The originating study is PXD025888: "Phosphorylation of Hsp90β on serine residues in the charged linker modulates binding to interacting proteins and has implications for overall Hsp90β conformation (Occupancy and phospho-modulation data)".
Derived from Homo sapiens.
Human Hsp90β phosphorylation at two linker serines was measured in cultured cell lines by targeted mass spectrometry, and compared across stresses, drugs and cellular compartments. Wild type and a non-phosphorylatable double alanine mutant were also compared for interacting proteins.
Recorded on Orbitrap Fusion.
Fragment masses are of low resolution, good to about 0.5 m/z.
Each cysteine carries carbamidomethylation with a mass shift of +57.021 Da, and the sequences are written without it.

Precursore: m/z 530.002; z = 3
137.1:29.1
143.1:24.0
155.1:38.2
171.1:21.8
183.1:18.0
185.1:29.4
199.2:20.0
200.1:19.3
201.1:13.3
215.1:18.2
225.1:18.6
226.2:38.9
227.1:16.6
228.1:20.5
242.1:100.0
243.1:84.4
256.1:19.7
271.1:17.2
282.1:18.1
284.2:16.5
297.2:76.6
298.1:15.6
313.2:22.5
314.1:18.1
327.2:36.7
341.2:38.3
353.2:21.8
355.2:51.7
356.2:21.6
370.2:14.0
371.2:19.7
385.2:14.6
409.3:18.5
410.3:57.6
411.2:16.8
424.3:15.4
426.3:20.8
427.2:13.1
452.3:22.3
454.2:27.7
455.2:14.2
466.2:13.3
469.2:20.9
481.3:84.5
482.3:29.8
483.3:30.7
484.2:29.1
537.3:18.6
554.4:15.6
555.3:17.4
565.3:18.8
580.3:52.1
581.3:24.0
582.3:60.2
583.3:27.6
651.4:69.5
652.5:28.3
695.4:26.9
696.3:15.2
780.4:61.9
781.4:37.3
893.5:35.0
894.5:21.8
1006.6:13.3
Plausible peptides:
1) AGIIQVLLEAVAIAAK[Label:13C(6)15N(2)]: very strong, 99%
Modified residues: a heavy SILAC label on K16
Formula: C67[13C]6H130N16[15N]2O20
Intensity explained: 58%
Neutral mass: 1586.984 Da
Labelled peaks:
155.1	y1+
226.2	y2+
297.2	y3+
410.3	y4+
481.3	y5+
580.3	y6+
651.4	y7+
780.4	y8+
893.5	y9+
1006.6	y10+
242.1	b3+
355.2	b4+
483.3	b5+
582.3	b6+
695.4	b7+
469.2	b9++
137.1	y1-H2O+
466.2	b5-NH3+
565.3	b6-NH3+
554.4	b11++ or a6+
411.2	y4+ isotope
482.3	y5+ isotope
581.3	y6+ isotope
583.3	b6+ isotope
652.5	y7+ isotope
696.3	b7+ isotope
781.4	y8+ isotope
894.5	y9+ isotope